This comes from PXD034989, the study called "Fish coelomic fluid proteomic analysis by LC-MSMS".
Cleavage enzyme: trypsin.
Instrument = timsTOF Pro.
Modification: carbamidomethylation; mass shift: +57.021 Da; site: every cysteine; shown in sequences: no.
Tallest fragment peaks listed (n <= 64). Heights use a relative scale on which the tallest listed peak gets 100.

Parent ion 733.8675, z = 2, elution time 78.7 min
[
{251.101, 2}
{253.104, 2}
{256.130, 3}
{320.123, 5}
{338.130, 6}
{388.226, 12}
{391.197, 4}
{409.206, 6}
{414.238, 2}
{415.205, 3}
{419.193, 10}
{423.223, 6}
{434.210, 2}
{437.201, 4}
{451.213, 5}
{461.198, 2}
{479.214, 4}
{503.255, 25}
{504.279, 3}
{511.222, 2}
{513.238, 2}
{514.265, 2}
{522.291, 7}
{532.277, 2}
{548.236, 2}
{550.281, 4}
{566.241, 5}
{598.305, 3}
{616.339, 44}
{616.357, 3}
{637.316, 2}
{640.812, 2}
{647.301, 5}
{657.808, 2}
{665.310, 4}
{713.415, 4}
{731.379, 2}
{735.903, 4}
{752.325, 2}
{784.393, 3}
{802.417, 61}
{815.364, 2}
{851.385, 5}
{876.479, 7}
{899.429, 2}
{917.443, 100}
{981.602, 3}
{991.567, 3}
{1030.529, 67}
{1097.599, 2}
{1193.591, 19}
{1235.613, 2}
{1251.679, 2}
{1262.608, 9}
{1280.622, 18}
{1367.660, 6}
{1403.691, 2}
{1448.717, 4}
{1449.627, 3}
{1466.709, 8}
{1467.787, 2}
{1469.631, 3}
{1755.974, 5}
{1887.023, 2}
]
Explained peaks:
388.226	y3
503.255	y4
616.339	y5
802.417	y6
917.443	y7
1030.529	y8
1193.591	y9
1280.622	y10
640.812	y10++
1367.660	y11
437.201	b4
550.281	b5
665.310	b6
851.385	b7
899.429	y7-H2O
1262.608	y10-H2O
256.130	b3-H2O
419.193	b4-H2O
532.277	b5-H2O
647.301	b6-H2O
409.206	a4
522.291	a5
637.316	a6
251.101	internal-SY
451.213	internal-SSYL
479.214	internal-SYLD
Call: VSSYLDWIDNVR
Certainty: 99%
Modifications: none
Intensity explained: 78%
Backbone bonds with an ion: 9 of 11
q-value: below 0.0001
Observed mass: 1465.720 Da